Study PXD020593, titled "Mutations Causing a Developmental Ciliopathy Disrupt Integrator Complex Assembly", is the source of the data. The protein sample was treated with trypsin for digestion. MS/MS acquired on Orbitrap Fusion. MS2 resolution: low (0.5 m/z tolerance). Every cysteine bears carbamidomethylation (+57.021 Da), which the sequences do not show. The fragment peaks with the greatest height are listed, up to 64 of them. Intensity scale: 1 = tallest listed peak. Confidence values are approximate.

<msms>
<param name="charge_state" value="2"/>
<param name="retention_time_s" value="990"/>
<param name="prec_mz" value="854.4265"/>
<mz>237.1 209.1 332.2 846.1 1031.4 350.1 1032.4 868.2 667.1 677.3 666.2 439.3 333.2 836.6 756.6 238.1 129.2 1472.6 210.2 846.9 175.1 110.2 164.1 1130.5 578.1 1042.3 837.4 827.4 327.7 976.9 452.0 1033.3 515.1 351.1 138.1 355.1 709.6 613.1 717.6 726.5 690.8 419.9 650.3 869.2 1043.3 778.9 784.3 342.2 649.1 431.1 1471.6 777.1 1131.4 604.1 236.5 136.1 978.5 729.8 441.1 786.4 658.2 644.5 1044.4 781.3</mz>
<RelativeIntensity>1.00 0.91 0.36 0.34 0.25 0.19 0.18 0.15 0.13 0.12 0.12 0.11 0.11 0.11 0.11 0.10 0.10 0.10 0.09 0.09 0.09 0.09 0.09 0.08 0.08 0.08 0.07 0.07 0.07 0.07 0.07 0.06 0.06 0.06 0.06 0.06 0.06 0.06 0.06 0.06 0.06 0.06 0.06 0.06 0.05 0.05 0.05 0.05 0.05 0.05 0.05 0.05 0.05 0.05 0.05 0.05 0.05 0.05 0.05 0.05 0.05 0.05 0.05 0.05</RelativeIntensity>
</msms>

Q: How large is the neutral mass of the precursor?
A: Result 1706.838 Da; calc: (m/z − 1.00728) × 2.

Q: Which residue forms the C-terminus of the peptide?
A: Arginine, written R.

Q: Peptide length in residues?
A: 14 amino acid residues.

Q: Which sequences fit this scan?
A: HVINNVYSDQVTYR - secure

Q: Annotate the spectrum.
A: y1 = 175.1; y3 = 439.3; y5 = 666.2; y6 = 781.3; y7 = 868.2; y8 = 1031.4; y9 = 1130.5; y12 = 1471.6; b2 = 237.1; b3 = 350.1; b5 = 578.1; b6 = 677.3; b9 = 1042.3; b3-H2O = 332.2; a2 = 209.1; imm. Y = 136.1; b3 iso1 = 351.1; y7 iso1 = 869.2; y8 iso1 = 1032.4; b9 iso1 = 1043.3; y9 iso1 = 1131.4

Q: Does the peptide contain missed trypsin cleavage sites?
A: No, none.